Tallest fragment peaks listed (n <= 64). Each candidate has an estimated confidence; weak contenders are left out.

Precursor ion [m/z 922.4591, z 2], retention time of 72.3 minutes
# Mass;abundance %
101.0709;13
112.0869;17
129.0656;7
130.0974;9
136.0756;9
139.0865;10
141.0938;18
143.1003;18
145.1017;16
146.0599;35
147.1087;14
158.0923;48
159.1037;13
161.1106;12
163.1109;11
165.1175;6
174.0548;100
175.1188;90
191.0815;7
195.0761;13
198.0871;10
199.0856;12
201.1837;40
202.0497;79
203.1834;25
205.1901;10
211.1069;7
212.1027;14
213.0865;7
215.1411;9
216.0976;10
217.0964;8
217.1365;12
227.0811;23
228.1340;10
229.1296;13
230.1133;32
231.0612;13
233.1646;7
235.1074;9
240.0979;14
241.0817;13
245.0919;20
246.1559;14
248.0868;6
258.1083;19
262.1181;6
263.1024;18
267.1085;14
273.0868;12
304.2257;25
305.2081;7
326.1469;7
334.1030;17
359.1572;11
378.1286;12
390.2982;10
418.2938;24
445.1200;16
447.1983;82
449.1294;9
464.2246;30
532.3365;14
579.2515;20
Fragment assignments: y(1) at 175.1188, y(2) at 246.1559, y(3) at 464.2246, y(4) at 579.2515, b(1) at 418.2938, b(2) at 532.3365, y(1)-NH3 at 158.0923, y(2)-NH3 at 229.1296, y(3)-NH3 at 447.1983, a(1) at 390.2982, internal TQE at 359.1572, internal FDD at 378.1286, internal DDW[Dioxidation] at 449.1294, imm. Q at 101.0709, imm. R-NH3 at 112.0869, tag ion at 305.2081
Top candidate: [iTRAQ8plex]-LNTQEIFDDW[Dioxidation]AR, probability 90%
Modifications: an iTRAQ 8-plex tag on the N-terminus and dioxidation on W10
Calculated monoisotopic mass: 1842.9055 Da
Bond coverage: 6 of 11
Observed mass: 1842.904 Da
Stretches of unproven order: T3-D8

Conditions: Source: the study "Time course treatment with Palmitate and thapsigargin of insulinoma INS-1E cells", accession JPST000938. The material is from Rattus rattus. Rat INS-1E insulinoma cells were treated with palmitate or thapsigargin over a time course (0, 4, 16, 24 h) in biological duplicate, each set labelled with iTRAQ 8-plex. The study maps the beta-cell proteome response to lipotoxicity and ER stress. Conditions of this sample: material: INS-1E insulinoma cells; strain: INS-1E. Peptides were produced with trypsin as the protease. Recorded with HCD fragmentation (instrument: LTQ Orbitrap Velos).